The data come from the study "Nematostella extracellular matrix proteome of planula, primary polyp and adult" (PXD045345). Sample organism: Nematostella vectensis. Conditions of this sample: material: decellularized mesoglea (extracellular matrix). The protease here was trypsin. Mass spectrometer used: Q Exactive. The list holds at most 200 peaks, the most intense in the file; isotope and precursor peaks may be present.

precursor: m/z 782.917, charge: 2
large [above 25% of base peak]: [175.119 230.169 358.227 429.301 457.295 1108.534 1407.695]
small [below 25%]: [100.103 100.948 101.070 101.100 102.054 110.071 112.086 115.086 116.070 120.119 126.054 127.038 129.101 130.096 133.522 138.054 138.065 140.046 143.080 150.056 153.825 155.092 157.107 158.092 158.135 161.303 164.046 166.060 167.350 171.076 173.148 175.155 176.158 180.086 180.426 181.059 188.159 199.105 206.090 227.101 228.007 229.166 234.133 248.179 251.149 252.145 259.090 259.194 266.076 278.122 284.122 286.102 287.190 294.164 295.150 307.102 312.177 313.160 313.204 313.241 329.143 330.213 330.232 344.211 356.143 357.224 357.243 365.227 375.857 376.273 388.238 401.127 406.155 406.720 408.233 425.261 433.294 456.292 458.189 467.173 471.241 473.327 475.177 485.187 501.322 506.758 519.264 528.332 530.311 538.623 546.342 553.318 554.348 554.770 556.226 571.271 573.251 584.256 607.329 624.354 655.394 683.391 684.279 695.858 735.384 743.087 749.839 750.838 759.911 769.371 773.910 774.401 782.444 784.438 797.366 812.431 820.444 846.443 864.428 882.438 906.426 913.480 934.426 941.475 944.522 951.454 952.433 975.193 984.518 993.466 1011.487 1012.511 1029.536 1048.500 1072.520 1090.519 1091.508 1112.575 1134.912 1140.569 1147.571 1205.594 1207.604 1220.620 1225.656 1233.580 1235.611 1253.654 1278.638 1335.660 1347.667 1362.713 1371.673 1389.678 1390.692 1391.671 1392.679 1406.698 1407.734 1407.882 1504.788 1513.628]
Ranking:
- (+229.16)-GAVPEEEAQIHR (0.99)
Calculated mass: 1563.8208 Da | Cleavages seen: 11 of 11 | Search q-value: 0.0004 | From protein: Small ribosomal subunit protein uS10 (NEMVEDRAFT_v1g188999, A7SES9) | Residues: 8-19 | Protein's organism: Nematostella vectensis | Order not fixed by the main ion series: none
Ion assignments: 175.119 y1, 312.177 y2, 425.261 y3, 553.318 y4, 624.354 y5, 882.438 y7, 1011.487 y8, 1108.534 y9, 554.770 y9^2, 1207.604 y10, 1278.638 y11, 287.190 b1, 358.227 b2, 457.295 b3, 554.348 b4, 683.391 b5, 812.431 b6, 941.475 b7, 1012.511 b8, 1140.569 b9, 1253.654 b10, 695.858 b11^2, 157.107 y1-H2O, 158.092 y1-NH3, 294.164 y2-H2O, 295.150 y2-NH3, 408.233 y3-NH3, 607.329 y5-NH3, 735.384 y6-H2O, 864.428 y7-H2O, 993.466 y8-H2O, 1090.519 y9-H2O, 1091.508 y9-NH3, 259.194 a1, 330.232 a2, 429.301 a3, 655.394 a5, 784.438 a6, 913.480 a7, 984.518 a8, 1112.575 a9, 1225.656 a10, 773.910 prec-H2O^2, 774.401 prec-NH3^2, 199.105 internal PE-CO, 227.101 internal PE, 251.149 internal IH, 259.090 internal EE, 329.143 internal EAQ, 356.143 internal PEE, 458.189 internal EEAQ, 485.187 internal PEEE, 556.226 internal PEEEA, 684.279 internal PEEEAQ, 101.070 imm. Q, 102.054 imm. E, 110.071 imm. H, 112.086 imm. R-NH3, 230.169 cleaved tag